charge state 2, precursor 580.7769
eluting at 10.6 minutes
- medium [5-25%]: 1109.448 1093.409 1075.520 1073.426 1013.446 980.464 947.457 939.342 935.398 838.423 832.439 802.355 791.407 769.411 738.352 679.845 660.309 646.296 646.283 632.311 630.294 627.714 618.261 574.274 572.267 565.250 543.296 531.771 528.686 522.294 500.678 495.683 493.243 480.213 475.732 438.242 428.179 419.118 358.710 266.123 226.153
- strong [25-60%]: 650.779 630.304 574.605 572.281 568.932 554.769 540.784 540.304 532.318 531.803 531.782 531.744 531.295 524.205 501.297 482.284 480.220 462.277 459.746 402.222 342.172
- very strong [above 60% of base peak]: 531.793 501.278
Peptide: KPS(ph)PQPSSPR
Match probability: 0.85
Mods: phosphorylation on S3; Chemical formula: C46H78N15O18P; Theoretical neutral mass: 1159.5387 Da; Precursor mass error: +0.5 ppm; Explained intensity: 16%; Cleavages seen: 3 of 9; Protein: Cyclin-K (CCNK, O75909); Taxon: Homo sapiens; Precursor neutral mass: 1159.539 Da; Residues the ladder does not order: K1-P2, S3-Q5, P6-S7, S8-R10
Assignments:
* 543.30 = y5
* 935.40 = y8
* 226.15 = b2
* 618.26 = b5
* 802.36 = b7
* 342.17 = y3-NH3
* 791.41 = b8-H3PO4
* 531.79 = parent-H3PO4(2+)
* 572.27 = parent-NH3(2+)

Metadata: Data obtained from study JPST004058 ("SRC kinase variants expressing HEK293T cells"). Sample species: Homo sapiens. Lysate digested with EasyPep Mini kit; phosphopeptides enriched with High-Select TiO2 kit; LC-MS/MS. Experimental condition: strain: HEK293T; material: cell lysate; extract: TiO2 phosphopeptide enrichment. Proteins were cut into peptides with trypsin.